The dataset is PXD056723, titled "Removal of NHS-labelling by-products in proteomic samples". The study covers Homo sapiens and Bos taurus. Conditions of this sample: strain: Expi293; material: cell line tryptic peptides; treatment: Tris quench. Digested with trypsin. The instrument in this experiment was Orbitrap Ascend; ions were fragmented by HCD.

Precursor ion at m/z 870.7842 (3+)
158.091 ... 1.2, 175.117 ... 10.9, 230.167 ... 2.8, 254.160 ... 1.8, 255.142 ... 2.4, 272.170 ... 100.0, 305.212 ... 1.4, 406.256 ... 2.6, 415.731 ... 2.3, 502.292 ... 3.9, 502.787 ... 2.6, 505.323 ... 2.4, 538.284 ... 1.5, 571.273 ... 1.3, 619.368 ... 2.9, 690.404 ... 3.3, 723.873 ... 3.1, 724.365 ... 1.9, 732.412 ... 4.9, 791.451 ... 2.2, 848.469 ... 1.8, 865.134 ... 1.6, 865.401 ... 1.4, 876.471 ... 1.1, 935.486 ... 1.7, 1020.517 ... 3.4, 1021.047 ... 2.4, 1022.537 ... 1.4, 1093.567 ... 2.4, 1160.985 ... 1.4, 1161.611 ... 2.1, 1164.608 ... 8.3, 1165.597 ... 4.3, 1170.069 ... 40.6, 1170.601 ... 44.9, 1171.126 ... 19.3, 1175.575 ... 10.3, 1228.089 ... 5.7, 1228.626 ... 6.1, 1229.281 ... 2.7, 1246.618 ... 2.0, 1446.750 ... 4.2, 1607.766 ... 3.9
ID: (+304.21)-TVNATGSSAAPGSSDK(+304.21)PSDPR (prob. 0.99)
Formula: C96[13C]14H182N28[15N]4O40 | Precursor error: -9.0 ppm | Explained intensity: 51% | Cleavages seen: 13 of 20 | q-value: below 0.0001 | Measured neutral mass: 2609.331 Da | Order taken from the database: P11-D15, P17-D19
Annotation: 175.117 (y1 +R), 272.170 (y2 +P), 571.273 (y5 +PSD), 502.292 (y6(2+) +K(+304.21)), 1446.750 (y11), 723.873 (y11(2+)), 406.256 (b1 +(+304.21)-T), 505.323 (b2 +V), 619.368 (b3 +N), 690.404 (b4 +A), 791.451 (b5 +T), 848.469 (b6 +G), 1022.537 (b8 +SS), 1093.567 (b9 +A), 1164.608 (b10 +A), 1607.766 (b15), 158.091 (y1-NH3), 254.160 (y2-H2O), 255.142 (y2-NH3), 732.412 (SDK(+304.21)P internal), 876.471 (PGSSDK(+304.21) internal), 305.212 (cleaved tag)